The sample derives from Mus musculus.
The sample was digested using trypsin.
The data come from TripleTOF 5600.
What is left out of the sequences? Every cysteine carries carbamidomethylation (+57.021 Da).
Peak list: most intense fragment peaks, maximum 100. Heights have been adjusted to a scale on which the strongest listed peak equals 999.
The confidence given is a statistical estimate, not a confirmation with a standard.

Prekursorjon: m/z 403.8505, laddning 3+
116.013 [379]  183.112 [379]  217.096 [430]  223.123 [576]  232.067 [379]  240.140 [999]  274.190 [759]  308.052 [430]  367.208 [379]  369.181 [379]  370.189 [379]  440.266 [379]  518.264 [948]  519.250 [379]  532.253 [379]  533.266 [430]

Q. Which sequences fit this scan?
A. M[Oxidation]REVCDEVR
Chance of being right: 95%

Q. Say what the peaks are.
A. 217.096 = b3 2+, 274.190 = y2, 518.264 = y4, 532.253 = b4

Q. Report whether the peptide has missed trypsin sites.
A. 1, after R2.

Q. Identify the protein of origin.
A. Serine hydroxymethyltransferase, mitochondrial (Shmt2, Q9CZN7), residues 237 to 245.

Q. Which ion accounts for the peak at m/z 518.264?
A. The ion y4 gives the peak at m/z 518.264; it corresponds to the last 4 residues (DEVR), charge 1+.